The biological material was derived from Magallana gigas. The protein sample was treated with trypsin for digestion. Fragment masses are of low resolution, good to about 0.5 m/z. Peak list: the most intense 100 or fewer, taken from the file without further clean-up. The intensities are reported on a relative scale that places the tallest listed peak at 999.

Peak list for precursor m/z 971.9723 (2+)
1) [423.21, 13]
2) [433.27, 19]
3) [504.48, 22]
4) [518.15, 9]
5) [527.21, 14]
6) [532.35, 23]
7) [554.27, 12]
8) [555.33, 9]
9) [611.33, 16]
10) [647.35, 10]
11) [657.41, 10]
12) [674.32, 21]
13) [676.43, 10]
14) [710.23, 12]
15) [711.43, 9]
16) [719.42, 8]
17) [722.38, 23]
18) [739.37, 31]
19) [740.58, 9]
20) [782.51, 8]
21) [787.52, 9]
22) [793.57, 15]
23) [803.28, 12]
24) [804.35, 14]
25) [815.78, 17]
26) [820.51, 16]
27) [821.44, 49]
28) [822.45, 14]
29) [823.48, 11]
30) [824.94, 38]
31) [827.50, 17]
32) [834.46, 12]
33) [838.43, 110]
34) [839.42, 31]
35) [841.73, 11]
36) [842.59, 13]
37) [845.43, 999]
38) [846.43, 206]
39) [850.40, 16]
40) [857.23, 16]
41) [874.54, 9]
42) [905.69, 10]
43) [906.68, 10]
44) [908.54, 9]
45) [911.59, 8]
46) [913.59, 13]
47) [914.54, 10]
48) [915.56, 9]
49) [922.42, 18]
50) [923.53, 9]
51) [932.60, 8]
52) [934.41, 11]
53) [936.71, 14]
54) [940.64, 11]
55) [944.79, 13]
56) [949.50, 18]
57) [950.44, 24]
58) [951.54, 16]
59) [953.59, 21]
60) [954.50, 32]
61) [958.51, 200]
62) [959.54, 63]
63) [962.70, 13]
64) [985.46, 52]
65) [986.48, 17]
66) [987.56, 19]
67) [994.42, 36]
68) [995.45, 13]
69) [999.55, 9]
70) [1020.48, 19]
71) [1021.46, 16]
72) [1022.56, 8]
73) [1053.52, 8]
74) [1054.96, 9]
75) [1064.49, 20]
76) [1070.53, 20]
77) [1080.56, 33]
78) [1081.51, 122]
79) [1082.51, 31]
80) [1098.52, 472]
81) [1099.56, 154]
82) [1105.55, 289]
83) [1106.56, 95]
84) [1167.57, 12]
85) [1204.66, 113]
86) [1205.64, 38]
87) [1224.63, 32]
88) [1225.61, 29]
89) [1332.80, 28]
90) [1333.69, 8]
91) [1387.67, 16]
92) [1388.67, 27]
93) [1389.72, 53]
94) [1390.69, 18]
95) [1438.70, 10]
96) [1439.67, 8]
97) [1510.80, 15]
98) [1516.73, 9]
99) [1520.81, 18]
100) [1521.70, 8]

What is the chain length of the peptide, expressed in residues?
It has 16 residues.

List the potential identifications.
1) FFQMGQVFIPTDVEER (prob. 99%)

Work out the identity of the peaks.
y4: 532.35
y7: 845.43
y8: 958.51
y9: 1105.55
y10: 1204.66
y11: 1332.80
y12: 1389.72
y14 2+: 824.94
b6: 739.37
b7: 838.43
b8: 985.46
b9: 1098.52
b6-NH3: 722.38
b7-NH3: 821.44
b9-H2O: 1080.56
b9-NH3: 1081.51
b7-NH3 isotope: 822.45
b7 isotope: 839.42
y7 isotope: 846.43
y8 isotope: 959.54
b8 isotope: 986.48
b9-NH3 isotope: 1082.51
b9 isotope: 1099.56
y9 isotope: 1106.56
y10 isotope: 1205.64
y11 isotope: 1333.69
y12 isotope: 1390.69

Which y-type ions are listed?
y4, y7, y8, y9, y10, y11, y12 and y14.

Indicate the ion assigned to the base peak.
Identity of m/z 845.43: y7 - the last 7 residues (PTDVEER), charge 1+.

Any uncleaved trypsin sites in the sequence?
Zero.